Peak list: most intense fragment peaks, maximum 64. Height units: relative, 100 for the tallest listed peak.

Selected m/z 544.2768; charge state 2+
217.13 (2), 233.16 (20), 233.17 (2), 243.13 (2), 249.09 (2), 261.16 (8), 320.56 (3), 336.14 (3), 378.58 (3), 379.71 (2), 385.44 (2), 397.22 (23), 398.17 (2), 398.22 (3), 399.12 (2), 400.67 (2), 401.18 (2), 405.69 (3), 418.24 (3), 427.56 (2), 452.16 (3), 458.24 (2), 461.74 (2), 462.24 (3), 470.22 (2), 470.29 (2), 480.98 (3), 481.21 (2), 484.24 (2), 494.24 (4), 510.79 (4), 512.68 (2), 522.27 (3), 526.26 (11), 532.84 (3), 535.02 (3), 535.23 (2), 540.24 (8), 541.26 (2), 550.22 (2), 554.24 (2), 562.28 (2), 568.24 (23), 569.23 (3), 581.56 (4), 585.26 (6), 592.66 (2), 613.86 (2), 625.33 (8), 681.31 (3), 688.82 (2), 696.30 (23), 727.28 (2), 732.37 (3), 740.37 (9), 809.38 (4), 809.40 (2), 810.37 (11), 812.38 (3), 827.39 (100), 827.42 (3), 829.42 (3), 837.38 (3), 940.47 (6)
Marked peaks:
mz,ion
397.22,y3
526.26,y4
625.33,y5
740.37,y6
827.39,y7
940.47,y8
261.16,b2
562.28,b5
243.13,y2-17
809.38,y7-18
461.74,y8-18^2+
810.37,b7-18
405.69,b7-18^2+
470.22,b8-17^2+
233.16,a2
481.21,int. DVEH
494.24,int. VEHQ
462.24,y8-18^2+ iso1
Ranking:
#1 FISDVEHQL | 99%
Modified residues: none
Elemental formula: C49H74N12O16
Theoretical neutral mass: 1086.5346 Da
Precursor error: +4.1 ppm
Bonds covered: 6 of 8
Residues the ladder does not order: H7-L9

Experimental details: Species sampled: Mus musculus. Experimental condition: material: plasma; extract: endogenous peptide extract. The peptides were not produced by a protease digestion step. These spectra were measured on timsTOF HT.